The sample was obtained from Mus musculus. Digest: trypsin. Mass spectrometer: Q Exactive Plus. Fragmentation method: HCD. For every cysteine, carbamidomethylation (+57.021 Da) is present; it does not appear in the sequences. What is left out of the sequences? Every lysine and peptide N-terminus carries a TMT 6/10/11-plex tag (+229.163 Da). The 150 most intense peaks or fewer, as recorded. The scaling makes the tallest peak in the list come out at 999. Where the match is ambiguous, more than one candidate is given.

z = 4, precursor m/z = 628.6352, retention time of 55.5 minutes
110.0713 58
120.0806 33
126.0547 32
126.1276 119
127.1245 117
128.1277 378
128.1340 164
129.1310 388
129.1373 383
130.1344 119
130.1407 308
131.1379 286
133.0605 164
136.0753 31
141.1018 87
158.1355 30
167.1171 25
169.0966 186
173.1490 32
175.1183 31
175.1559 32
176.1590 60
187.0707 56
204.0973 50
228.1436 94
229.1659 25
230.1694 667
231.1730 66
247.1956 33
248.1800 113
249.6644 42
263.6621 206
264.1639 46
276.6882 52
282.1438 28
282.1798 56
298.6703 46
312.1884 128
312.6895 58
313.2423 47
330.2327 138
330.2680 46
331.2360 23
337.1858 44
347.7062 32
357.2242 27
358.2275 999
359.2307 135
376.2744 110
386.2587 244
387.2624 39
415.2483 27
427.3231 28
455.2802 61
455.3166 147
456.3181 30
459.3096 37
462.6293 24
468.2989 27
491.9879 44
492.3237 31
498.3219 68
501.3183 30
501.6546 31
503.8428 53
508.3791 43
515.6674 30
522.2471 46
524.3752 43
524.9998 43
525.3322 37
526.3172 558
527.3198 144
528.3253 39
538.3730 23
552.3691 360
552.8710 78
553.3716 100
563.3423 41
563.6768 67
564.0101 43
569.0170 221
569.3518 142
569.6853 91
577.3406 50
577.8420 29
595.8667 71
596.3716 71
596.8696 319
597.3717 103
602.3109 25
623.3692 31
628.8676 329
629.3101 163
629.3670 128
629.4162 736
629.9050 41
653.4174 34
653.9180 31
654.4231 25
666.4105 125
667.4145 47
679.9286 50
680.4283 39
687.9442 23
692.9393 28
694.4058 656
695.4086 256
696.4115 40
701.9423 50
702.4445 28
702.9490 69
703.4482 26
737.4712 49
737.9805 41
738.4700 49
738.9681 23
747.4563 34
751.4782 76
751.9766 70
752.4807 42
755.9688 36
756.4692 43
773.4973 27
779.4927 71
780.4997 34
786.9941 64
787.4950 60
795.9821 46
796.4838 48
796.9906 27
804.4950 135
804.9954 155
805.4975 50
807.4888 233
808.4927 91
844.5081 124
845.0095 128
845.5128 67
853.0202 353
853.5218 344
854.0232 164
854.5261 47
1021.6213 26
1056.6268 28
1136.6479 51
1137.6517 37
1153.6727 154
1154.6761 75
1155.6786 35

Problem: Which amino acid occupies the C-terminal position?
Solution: Asparagine, symbol N.

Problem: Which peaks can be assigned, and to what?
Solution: [(358.2275, "b1"), (230.1694, "intact tag"), (694.4058, "b5"), (526.3172, "b3"), (129.1310, "tag reporter"), (129.1373, "tag reporter"), (128.1277, "tag reporter"), (552.3691, "internal PPK"), (853.0202, "y12 2+"), (853.5218, "y12 2+ iso1"), (130.1407, "tag reporter"), (131.1379, "tag reporter"), (695.4086, "b5 iso1"), (807.4888, "b6"), (569.0170, "y12 3+"), (169.0966, "internal PA"), (133.0605, "y1"), (128.1340, "tag reporter"), (854.0232, "y12 2+ iso2"), (804.9954, "y11 2+ iso1"), (1153.6727, "y9"), (455.3166, "internal PK"), (527.3198, "b3 iso1"), (569.3518, "y12 3+ iso1"), (330.2327, "a1"), (359.2307, "b1 iso1"), (804.4950, "y11 2+"), (845.0095, "y12-NH3 2+ iso1"), (666.4105, "a5"), (844.5081, "y12-NH3 2+"), (130.1344, "tag reporter"), (126.1276, "tag reporter"), (127.1245, "tag reporter"), (553.3716, "internal PPK iso1"), (569.6853, "y12 3+ iso2"), (808.4927, "b6 iso1"), (141.1018, "internal PA-CO"), (1154.6761, "y9 iso1"), (779.4927, "a6"), (498.3219, "a3"), (845.5128, "y12-NH3 2+ iso2"), (231.1730, "intact tag iso1"), (455.2802, "b2"), (282.1798, "internal PAL"), (187.0707, "y2-NH3"), (1136.6479, "y9-NH3"), (204.0973, "y2"), (679.9286, "b9 2+"), (805.4975, "y11 2+ iso2"), (577.3406, "y9 2+"), (796.4838, "y11-NH3 2+ iso1"), (667.4145, "a5 iso1"), (854.5261, "y12 2+ iso3"), (795.9821, "y11-NH3 2+"), (337.1858, "internal PAPA"), (756.4692, "y10 2+ iso1"), (696.4115, "b5 iso2"), (680.4283, "b9 2+ iso1"), (528.3253, "b3 iso2"), (1137.6517, "y9-NH3 iso1"), (755.9688, "y10 2+"), (1155.6786, "y9 iso2"), (780.4997, "a6 iso1"), (747.4563, "y10-NH3 2+"), (653.4174, "internal PKPT"), (623.3692, "b4"), (456.3181, "internal PK iso1"), (577.8420, "y9 2+ iso1"), (427.3231, "internal PK-CO"), (1056.6268, "y8"), (796.9906, "y11-NH3 2+ iso2"), (602.3109, "y6"), (654.4231, "internal PKPT iso1"), (331.2360, "a1 iso1")]

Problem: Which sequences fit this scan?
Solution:
- QPAPALPPKPPKPTTVAN (99%)